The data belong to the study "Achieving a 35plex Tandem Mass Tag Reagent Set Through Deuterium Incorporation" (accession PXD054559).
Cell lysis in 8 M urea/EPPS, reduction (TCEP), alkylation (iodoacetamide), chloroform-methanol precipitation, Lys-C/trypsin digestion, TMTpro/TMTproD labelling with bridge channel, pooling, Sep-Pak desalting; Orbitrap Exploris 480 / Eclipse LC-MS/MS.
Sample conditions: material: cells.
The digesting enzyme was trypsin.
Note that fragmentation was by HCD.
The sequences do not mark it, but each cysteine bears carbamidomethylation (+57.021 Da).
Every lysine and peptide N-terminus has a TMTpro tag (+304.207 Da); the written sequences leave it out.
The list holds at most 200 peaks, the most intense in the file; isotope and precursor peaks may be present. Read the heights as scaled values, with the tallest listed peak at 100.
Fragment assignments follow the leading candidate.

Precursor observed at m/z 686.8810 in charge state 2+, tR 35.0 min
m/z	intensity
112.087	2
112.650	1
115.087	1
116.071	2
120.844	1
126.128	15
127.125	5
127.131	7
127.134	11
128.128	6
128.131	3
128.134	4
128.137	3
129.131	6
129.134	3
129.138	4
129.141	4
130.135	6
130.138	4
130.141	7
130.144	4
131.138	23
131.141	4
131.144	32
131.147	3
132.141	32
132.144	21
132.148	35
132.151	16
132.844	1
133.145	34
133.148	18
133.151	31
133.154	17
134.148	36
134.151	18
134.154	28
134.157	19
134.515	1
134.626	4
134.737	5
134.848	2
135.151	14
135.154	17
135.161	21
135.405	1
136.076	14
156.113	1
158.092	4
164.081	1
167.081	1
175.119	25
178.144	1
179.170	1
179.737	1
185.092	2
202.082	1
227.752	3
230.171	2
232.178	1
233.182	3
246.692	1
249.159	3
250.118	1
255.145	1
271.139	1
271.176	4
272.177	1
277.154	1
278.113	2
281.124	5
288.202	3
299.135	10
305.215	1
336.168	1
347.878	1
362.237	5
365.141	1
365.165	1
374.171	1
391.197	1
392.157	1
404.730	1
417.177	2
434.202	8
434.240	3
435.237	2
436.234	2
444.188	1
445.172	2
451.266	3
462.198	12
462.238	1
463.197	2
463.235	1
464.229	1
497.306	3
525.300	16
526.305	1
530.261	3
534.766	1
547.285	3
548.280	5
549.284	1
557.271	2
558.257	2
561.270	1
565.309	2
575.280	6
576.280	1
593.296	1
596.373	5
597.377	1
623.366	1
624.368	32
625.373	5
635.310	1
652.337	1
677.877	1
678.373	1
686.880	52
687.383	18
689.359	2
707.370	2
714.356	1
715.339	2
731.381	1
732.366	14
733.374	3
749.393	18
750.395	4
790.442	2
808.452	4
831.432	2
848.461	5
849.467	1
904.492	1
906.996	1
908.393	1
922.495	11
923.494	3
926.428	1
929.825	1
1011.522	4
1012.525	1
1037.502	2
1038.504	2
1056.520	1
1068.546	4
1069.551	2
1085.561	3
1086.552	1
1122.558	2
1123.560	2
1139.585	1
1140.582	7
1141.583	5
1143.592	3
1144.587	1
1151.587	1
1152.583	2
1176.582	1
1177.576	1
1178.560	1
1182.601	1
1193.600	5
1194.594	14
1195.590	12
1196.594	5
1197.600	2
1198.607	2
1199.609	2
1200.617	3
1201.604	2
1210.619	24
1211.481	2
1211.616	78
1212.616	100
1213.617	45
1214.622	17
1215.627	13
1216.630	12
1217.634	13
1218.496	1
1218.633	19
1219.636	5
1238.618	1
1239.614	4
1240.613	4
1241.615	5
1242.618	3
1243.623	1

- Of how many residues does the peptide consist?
  Peptide length = 9 residues.

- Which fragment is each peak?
  175.119  y1 +R
288.202  y2 +I
451.266  y3 +Y
565.309  y4 +N
652.337  y5 +S
749.393  y6 +P
848.461  y7 +V
1011.522  y8 +Y
362.237  b1 +G
525.300  b2 +Y
624.368  b3 +V
808.452  b5 +PS
922.495  b6 +N
1085.561  b7 +Y
158.092  y1-NH3
271.176  y2-NH3
434.240  y3-NH3
548.280  y4-NH3
635.310  y5-NH3
731.381  y6-H2O
732.366  y6-NH3
831.432  y7-NH3
790.442  b5-H2O
904.492  b6-H2O
497.306  a2
596.373  a3
677.877  precursor-H2O++
686.880  precursor++
281.124  internal-PSN-H2O
299.135  internal-PSN
391.197  internal-NYI
462.198  internal-PSNY
575.280  internal-PSNYI
112.087  R-NH3 immonium
136.076  Y immonium
305.215  tag ion
126.128  reporter ion
127.125  reporter ion
127.131  reporter ion
127.134  reporter ion
128.128  reporter ion
128.131  reporter ion
128.134  reporter ion
128.137  reporter ion
129.131  reporter ion
129.134  reporter ion
129.138  reporter ion
129.141  reporter ion
130.135  reporter ion
130.138  reporter ion
130.141  reporter ion
130.144  reporter ion
131.138  reporter ion
131.141  reporter ion
131.144  reporter ion
131.147  reporter ion
132.141  reporter ion
132.144  reporter ion
132.148  reporter ion
132.151  reporter ion
133.145  reporter ion
133.148  reporter ion
133.151  reporter ion
133.154  reporter ion
134.148  reporter ion
134.151  reporter ion
134.154  reporter ion
134.157  reporter ion
135.151  reporter ion
135.154  reporter ion
135.161  reporter ion
272.177  y2-NH3 iso1
526.305  b2 iso1
549.284  y4-NH3 iso1
576.280  internal-PSNYI iso1
597.377  a3 iso1
625.373  b3 iso1
678.373  precursor-H2O++ iso1
687.383  precursor++ iso1
733.374  y6-NH3 iso1
750.395  y6 iso1
849.467  y7 iso1
923.494  b6 iso1
1012.525  y8 iso1

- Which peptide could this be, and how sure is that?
  GYVPSNYIR
Certainty: 99%
Other possibilities: none close

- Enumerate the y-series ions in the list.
  y1, y2, y3, y4, y5, y6, y7 and y8.

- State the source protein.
  Dynamin-binding protein (DNMBP, Q6XZF7), residues 1564 to 1572.

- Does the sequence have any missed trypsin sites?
  No missed sites.